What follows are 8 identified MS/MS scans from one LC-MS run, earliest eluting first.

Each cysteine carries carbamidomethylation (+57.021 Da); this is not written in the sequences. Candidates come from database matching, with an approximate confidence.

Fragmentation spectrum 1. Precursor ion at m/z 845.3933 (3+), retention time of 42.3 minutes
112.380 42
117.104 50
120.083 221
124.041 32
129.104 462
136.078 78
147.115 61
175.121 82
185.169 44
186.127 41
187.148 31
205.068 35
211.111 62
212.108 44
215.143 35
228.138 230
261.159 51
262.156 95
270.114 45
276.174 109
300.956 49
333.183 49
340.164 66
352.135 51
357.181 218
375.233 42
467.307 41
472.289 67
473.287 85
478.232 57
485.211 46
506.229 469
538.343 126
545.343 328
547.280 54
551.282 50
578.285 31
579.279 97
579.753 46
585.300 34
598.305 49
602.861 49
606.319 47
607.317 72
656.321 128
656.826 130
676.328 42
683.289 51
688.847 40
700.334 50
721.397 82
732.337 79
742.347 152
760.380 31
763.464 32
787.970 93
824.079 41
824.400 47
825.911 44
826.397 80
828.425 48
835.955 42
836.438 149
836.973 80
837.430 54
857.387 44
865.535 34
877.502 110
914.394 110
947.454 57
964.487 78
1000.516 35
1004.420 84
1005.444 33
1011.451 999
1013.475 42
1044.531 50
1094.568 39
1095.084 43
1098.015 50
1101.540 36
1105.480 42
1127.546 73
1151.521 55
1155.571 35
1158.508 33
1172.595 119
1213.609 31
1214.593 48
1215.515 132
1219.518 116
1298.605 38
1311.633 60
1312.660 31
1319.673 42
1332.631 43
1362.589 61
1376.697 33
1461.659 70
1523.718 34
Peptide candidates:
- FKPNSGELGNGAFGM[Oxidation]PGDYTSESR [confident, 99%]
Precursor error: +15.8 ppm
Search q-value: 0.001
Order not shown by the fragments: F1-K2, P3-E7, L8-N10, S21-E22
Ions assigned: imm(F) 120.083, imm(Y) 136.078, y1 175.121, y2 262.156, internal-PGD 270.114, b2 276.174, internal-FGM[Oxidation] 352.135, internal-GELG 357.181, y4 478.232, y9++ 506.229, b11++ 551.282, b12-NH3++ 578.285, y5 579.279, y10++ 579.753, b14++ 688.847, y6 742.347, b7 760.380, y7 857.387, y8 914.394, y9 1011.451, b10 1044.531, b11 1101.540, b12-NH3 1155.571, b12 1172.595, y11 1215.515, b13 1319.673, y12 1362.589, b14 1376.697, b15 1523.718

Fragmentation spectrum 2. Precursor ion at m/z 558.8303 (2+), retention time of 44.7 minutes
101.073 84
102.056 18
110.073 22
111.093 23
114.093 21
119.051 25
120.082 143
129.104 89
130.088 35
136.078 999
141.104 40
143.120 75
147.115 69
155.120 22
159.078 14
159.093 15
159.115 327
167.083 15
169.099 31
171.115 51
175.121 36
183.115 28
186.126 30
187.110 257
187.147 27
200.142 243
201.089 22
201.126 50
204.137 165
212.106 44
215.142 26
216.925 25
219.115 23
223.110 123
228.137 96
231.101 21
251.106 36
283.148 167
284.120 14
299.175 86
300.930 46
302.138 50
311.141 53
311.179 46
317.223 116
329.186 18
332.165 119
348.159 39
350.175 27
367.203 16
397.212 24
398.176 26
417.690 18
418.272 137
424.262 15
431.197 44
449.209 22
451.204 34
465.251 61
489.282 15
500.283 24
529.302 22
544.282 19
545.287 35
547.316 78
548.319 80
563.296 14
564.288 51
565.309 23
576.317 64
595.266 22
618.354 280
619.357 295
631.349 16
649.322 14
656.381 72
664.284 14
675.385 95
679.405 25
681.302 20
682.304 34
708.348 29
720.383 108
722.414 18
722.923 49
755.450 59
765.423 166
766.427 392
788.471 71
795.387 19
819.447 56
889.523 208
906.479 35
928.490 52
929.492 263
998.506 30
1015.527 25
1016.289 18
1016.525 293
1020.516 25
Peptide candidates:
- NITIVSNLSR [fairly confident, 90%]
Precursor error: +14.5 ppm
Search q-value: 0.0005
Order not shown by the fragments: N1-I2, N7-S9
Ions assigned: y1 175.121, a2 200.142, b2 228.137, b3 329.186, b4-H2O 424.262, y4 489.282, y5 576.317, y6 675.385, y7 788.471, y8 889.523
Likely also present: VSYFAETIGK (2+), giving y1 147.115, b2 187.110, y2 204.137, y3 317.223, b3 350.175, y4 418.272, y5 547.316, y6 618.354, y7 765.423, y8 928.490, y9 1015.527

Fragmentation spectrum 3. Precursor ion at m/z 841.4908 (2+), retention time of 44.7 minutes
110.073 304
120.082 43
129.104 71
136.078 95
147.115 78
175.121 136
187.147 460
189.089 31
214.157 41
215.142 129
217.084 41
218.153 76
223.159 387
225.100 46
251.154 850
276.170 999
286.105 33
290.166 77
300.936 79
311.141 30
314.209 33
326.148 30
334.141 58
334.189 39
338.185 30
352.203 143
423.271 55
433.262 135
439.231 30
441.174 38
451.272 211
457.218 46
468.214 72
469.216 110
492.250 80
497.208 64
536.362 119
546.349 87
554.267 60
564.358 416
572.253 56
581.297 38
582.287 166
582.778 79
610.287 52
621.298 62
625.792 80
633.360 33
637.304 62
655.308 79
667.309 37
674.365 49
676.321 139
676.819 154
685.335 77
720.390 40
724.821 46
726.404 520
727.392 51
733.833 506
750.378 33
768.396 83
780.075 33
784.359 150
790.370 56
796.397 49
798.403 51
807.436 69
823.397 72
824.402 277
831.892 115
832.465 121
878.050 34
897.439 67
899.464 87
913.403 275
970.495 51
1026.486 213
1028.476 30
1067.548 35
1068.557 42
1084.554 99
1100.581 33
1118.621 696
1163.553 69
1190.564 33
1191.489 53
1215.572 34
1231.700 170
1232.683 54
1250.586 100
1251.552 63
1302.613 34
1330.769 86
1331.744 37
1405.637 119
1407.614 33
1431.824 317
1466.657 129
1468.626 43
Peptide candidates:
- HLTVLPTISSTNTVAK [confident, 99%]
Precursor error: +15.5 ppm
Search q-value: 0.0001
Order not shown by the fragments: H1-L2, P6-I8, T11-V14
Ions assigned: imm(H) 110.073, y1-H2O 129.104, y1 147.115, y2 218.153, a2 223.159, b2 251.154, internal-LTV 314.209, b3-H2O 334.189, b3 352.203, b4-H2O 433.262, b4 451.272, a5 536.362, b5-H2O 546.349, b5 564.358, y6 633.360, y8 807.436, y11 1118.621, y12 1231.700, y13 1330.769, y14 1431.824

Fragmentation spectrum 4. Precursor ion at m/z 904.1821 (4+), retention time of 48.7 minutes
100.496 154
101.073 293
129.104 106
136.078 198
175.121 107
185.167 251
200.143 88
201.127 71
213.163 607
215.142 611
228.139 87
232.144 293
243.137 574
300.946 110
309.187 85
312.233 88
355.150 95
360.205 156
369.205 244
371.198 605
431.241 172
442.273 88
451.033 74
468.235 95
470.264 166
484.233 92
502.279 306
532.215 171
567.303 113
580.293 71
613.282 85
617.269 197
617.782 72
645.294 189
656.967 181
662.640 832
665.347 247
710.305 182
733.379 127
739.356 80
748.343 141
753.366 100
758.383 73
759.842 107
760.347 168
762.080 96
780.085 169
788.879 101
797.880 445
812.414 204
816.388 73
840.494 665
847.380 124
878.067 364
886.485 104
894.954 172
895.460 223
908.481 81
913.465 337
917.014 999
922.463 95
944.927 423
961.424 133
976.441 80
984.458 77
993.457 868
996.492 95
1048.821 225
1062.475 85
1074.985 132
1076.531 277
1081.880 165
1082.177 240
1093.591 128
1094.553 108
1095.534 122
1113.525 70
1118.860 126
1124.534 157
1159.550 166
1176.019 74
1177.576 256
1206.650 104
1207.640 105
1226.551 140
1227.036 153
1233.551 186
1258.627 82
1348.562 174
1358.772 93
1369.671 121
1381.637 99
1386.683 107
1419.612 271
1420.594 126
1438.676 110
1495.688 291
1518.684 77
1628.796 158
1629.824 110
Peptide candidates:
- LEQVSIQNHITSDYPPCLVADGNTNSFEDHGR [confident, 99%]
Precursor error: +12.5 ppm
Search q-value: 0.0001
Order not shown by the fragments: L1-E2, S5-I10, S12-D13, P16-C17, G22-N23
Ions assigned: imm(Q) 101.073, imm(Y) 136.078, y1 175.121, a2 215.142, y2 232.144, b2 243.137, internal-PPC 355.150, y3 369.205, b3 371.198, a4 442.273, internal-PPCL 468.235, b4 470.264, y4 484.233, internal-PPCLV 567.303, y5 613.282, y11++ 617.269, y18+++ 662.640, y13++ 710.305, b13++ 733.379, y14++ 759.842, y6 760.347, y15++ 816.388, y7 847.380, b8-NH3 895.460, y17++ 944.927, y8 961.424, y18-H2O++ 984.458, y18++ 993.457, y28+++ 1048.821, y9 1062.475, y19++ 1074.985, y30+++ 1124.534, y21++ 1176.019, y22++ 1226.551, y11 1233.551, y12 1348.562, y13 1419.612, y14 1518.684, b14 1628.796

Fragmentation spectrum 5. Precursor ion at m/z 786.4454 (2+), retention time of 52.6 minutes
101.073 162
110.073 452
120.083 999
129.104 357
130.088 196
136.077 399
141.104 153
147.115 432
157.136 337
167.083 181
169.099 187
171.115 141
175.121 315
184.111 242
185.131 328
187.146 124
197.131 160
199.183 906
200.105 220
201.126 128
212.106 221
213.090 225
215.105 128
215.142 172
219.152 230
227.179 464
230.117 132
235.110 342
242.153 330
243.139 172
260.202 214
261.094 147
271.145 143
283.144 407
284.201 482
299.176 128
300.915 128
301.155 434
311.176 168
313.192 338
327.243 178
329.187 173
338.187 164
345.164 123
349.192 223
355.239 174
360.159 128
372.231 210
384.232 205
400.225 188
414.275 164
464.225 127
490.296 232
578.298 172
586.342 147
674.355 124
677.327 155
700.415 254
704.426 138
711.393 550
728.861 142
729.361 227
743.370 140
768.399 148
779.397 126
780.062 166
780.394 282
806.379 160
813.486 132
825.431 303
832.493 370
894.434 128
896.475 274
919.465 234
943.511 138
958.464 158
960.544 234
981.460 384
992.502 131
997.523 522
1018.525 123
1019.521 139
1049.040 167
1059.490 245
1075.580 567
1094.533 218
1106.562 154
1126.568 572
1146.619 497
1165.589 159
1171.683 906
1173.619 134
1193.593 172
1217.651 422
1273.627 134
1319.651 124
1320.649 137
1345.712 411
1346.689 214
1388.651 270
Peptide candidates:
- ILGAAADQGATLTEIK [confident, 99%]
Precursor error: +12.5 ppm
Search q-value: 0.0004
Order not shown by the fragments: G9-A10, T11-L12, T13-E14
Ions assigned: imm(Q) 101.073, y1-H2O 129.104, y1-NH3 130.088, y1 147.115, a2 199.183, internal-GAA 200.105, internal-GAT-H2O 212.106, b2 227.179, internal-GAT 230.117, internal-LGA 242.153, y2 260.202, internal-GAAA 271.145, b3 284.201, internal-LGAA 313.192, a4 327.243, b4 355.239, y4 490.296, y6 704.426, b9-NH3 780.394, y8 832.493, y9-NH3 943.511, y9 960.544, y10 1075.580, y11 1146.619, y12 1217.651, y14 1345.712

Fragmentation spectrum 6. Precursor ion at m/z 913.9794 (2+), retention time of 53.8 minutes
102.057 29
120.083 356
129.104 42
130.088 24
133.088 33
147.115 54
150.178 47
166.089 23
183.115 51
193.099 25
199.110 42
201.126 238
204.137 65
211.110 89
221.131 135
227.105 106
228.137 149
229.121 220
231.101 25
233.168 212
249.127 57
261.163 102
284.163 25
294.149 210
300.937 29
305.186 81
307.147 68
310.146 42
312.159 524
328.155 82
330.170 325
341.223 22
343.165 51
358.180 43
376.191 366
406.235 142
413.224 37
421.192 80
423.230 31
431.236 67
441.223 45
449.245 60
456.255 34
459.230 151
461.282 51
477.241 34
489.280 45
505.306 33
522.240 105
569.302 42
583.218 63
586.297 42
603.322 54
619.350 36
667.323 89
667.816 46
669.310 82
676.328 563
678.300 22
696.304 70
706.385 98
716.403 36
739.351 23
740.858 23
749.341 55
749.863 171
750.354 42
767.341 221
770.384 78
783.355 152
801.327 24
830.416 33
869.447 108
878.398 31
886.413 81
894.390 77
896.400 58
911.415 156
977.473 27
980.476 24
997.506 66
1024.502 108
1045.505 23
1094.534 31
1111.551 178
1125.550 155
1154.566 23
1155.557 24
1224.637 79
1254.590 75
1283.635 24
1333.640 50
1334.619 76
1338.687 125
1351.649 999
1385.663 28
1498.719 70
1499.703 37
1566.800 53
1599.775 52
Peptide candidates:
- FIDINLNQYSNVTTGK [confident, 99%]
Precursor error: +12.7 ppm
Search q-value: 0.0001
Order not shown by the fragments: F1-I2
Ions assigned: imm(F) 120.083, y1-H2O 129.104, y1-NH3 130.088, y1 147.115, y2 204.137, a2 233.168, b2 261.163, y3 305.186, internal-INL 341.223, internal-DIN 343.165, b3-H2O 358.180, b3 376.191, y4 406.235, internal-IDIN 456.255, a4 461.282, b4 489.280, y5 505.306, b5-NH3 586.297, b5 603.322, y6 619.350, y7 706.385, b6 716.403, y8 869.447, y9-NH3 980.476, y9 997.506, y10-NH3 1094.534, y10 1111.551, y11 1224.637, y12 1338.687, y14 1566.800
Likely also present: EVTFPETIQNFTNCK (2+), giving b2 229.121, y2 307.147, b3 330.170, y3 421.192, b4 477.241, y4 522.240, y5 669.310, y6 783.355, y7 911.415, y8 1024.502, y9 1125.550, y10 1254.590, y11 1351.649, y12 1498.719, y13 1599.775

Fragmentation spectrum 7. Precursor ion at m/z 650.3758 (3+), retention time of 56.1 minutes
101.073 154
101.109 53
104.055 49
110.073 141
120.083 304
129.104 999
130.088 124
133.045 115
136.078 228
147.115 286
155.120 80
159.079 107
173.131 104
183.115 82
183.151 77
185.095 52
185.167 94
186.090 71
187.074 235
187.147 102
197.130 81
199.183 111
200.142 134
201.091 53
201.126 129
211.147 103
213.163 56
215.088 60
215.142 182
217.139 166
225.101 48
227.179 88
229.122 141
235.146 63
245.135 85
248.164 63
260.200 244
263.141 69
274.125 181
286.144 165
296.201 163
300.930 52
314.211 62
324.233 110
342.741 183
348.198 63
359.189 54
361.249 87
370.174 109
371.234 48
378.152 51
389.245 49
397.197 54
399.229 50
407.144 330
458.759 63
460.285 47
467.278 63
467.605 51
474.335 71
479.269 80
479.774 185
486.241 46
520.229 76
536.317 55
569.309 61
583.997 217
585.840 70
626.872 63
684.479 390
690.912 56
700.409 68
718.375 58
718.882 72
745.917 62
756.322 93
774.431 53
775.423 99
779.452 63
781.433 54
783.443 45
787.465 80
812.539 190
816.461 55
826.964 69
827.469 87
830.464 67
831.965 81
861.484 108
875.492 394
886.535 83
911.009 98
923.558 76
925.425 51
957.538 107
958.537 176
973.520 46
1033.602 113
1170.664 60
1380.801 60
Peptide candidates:
- KAPSGQPLHFVDVLAELK [confident, 99%]
Precursor error: +14.0 ppm
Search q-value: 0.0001
Order not shown by the fragments: G5-Q6, P7-L8, D12-L14
Ions assigned: imm(Q) 101.073, a1 101.109, imm(H) 110.073, imm(F) 120.083, y1-H2O 129.104, y1-NH3 130.088, y1 147.115, b2-NH3 183.115, b2 200.142, y2 260.200, internal-PSGQ 370.174, y3-H2O 371.234, y3 389.245, internal-DVLA 399.229, b9++ 458.759, y4 460.285, b6 569.309, y16+++ 583.997, y10++ 585.840, y12++ 690.912, y14-H2O++ 774.431, b8 779.452, y14++ 783.443, y7 787.465, y15++ 826.964, y15++ iso1 827.469, y16++ 875.492, y8 886.535, y17++ 911.009, y9 1033.602, y10 1170.664, y12 1380.801

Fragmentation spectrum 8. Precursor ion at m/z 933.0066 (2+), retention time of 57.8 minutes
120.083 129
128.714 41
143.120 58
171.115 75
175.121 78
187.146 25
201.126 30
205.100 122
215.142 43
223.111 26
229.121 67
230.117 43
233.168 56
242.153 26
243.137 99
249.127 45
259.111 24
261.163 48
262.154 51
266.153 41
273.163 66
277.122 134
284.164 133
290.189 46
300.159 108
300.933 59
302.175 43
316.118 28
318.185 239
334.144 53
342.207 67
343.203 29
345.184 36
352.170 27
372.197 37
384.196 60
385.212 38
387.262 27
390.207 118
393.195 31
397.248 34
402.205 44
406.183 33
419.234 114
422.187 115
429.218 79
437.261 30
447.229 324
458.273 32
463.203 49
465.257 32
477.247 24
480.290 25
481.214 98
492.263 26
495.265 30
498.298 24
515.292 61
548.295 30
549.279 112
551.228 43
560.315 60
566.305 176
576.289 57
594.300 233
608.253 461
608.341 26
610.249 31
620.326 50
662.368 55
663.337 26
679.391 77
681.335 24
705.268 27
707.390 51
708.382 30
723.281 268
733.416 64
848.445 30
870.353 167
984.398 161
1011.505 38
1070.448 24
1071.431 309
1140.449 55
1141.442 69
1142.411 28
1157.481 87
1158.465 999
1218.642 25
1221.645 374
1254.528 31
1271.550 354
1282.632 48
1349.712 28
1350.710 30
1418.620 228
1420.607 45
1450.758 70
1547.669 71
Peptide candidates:
- LSTITQPLYDIGAVSMR [fairly confident, 90%]
Precursor error: +11.9 ppm
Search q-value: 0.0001
Order not shown by the fragments: L1-S2, P7-L8, G12-A13, S15-M16
Ions assigned: y1 175.121, b2 201.126, b3-H2O 284.164, b3 302.175, y3 393.195, b4-H2O 397.248, y4 492.263, b5-H2O 498.298, y6 620.326, y7 733.416, y8 848.445, y9 1011.505, y11 1221.645, y12 1349.712, y12 iso1 1350.710, y13 1450.758

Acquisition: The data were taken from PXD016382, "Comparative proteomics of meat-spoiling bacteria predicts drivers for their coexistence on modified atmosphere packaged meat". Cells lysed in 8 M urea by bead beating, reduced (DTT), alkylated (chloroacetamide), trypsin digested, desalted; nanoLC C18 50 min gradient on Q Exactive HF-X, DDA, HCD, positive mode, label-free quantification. Conditions of this sample: material: bacterial cells; medium: meat simulation medium; time: exponential growth phase. Digestion enzyme: trypsin. Instrument = Q Exactive HF-X; fragmentation = HCD.